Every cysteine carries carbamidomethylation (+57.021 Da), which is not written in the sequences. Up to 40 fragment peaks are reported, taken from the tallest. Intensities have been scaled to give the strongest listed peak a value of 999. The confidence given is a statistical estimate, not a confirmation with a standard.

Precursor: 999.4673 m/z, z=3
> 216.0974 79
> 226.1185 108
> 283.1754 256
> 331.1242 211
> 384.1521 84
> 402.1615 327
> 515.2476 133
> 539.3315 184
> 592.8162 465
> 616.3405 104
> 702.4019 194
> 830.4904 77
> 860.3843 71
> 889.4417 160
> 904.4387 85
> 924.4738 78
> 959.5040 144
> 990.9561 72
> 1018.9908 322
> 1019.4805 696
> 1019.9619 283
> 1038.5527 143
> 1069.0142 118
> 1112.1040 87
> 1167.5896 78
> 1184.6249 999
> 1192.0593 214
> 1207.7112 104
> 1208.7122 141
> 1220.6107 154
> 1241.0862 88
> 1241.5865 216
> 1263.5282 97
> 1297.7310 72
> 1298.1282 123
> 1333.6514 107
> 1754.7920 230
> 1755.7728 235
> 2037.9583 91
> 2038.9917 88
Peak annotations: 539.3315 y5 | 702.4019 y6 | 904.4387 y8 | 1755.7728 y15 | 2037.9583 y18 | 1019.4805 y18(2+) | 1069.0142 y19(2+) | 1192.0593 y21(2+) | 1241.5865 y22(2+) | 1298.1282 y23(2+) | 1333.6514 y24(2+) | 331.1242 b4 | 402.1615 b5 | 515.2476 b6 | 860.3843 b9 | 384.1521 b5-18 | 283.1754 internal PGK
Likeliest peptide: SGDAAIVDMVPGKPM[+15.9949]YVES[-18.0106]FSDYPPLGR
Match probability: 15%
Other candidates: SGDAAIVDMVPGKPM[+15.9949]YVE[-18.0106]SFSDYPPLGR, probability 15%; other, probability 70%
Precursor neutral mass: 2995.380 Da

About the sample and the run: The sample analysed here came from Cricetulus griseus. The sample: strain: CHO-K1 (monoclonal antibody producing); material: cells; medium: SFM-II; treatment: 37 °C (no shift). The proteins had been digested by trypsin. Note that the data were acquired on Orbitrap Eclipse with HCD fragmentation.